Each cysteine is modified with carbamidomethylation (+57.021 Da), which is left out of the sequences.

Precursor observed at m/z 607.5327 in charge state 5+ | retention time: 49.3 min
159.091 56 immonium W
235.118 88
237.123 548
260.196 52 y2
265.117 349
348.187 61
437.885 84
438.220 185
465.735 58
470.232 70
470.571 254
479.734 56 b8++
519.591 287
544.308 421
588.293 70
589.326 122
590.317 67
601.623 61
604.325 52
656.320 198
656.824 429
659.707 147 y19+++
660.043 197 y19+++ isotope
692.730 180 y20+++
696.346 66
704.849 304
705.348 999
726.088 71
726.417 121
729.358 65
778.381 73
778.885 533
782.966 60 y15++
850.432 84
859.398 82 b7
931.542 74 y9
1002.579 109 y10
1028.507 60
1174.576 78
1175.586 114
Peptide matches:
* WKKGDDEVVTSSHLAIHKADGSSVLIIK - 90%
Modifications: none
Molecular formula: C135H221N37O42
Calculated monoisotopic mass: 3032.6295 Da
Matched intensity: 15%
Backbone bonds with an ion: 7 of 27
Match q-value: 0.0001
Organism: Mus musculus
Precursor neutral mass: 3032.627 Da
Order not fixed by the main ion series: W1-E7, T10-H13, L14-K18, D20-I26, I27-K28

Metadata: The sample derives from Mus musculus. Tibialis anterior muscles pooled per group (3-6 mice), proteins extracted and trypsin digested, diGly (K-ε-GG) peptides enriched with the PTMScan Ubiquitin Remnant Motif kit, LC-MS/MS on Orbitrap Fusion Lumos. Recorded for this sample: material: tibialis anterior muscle (pooled); extract: diGly (K-ε-GG) ubiquitin remnant peptide enrichment. The peptides come from proteins digested with trypsin. Instrument used: Orbitrap Fusion Lumos. Fragmentation used: HCD.